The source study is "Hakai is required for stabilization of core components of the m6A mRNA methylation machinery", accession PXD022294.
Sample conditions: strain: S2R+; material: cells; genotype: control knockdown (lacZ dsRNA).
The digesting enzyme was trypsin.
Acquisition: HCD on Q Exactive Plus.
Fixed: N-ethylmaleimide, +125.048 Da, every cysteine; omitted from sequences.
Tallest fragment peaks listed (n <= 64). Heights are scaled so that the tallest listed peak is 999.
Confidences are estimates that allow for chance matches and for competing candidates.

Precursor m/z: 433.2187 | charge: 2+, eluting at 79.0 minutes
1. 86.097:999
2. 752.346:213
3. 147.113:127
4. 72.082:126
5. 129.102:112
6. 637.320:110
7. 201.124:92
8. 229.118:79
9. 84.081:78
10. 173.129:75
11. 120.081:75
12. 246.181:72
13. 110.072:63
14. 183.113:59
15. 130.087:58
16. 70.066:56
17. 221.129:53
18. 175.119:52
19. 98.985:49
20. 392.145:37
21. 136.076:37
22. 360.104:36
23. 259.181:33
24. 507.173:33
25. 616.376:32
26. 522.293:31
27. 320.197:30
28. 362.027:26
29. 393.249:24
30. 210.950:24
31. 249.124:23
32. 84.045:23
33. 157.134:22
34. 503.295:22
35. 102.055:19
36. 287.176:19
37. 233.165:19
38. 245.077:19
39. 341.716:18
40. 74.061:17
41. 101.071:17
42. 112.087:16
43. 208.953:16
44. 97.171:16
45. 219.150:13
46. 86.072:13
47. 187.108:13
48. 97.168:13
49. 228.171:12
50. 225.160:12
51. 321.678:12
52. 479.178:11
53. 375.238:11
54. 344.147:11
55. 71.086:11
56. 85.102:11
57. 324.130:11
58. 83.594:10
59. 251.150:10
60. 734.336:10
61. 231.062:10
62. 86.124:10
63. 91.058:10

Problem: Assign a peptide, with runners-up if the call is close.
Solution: LDDEFVK, very strong, 99%

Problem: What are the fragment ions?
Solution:
ion	m/z
immonium L/I	86.097
y6	752.346
y1	147.113
immonium V	72.082
y1-H2O	129.102
y5	637.320
a2	201.124
b2	229.118
immonium K-NH3	84.081
immonium F	120.081
y2	246.181
y1-NH3	130.087
internal-DEF	392.145
internal-DDE	360.104
internal-DDEF	507.173
y4	522.293
y3	393.249
immonium E-H2O	84.045
immonium E	102.055
internal-DE	245.077
y2-H2O	228.171
y3-H2O	375.238
b3	344.147
y6-H2O	734.336
internal-DD	231.062

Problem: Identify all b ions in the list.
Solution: b2 and b3.

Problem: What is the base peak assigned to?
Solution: Peak m/z 86.097 -> immonium L/I: the immonium ion of leucine or isoleucine.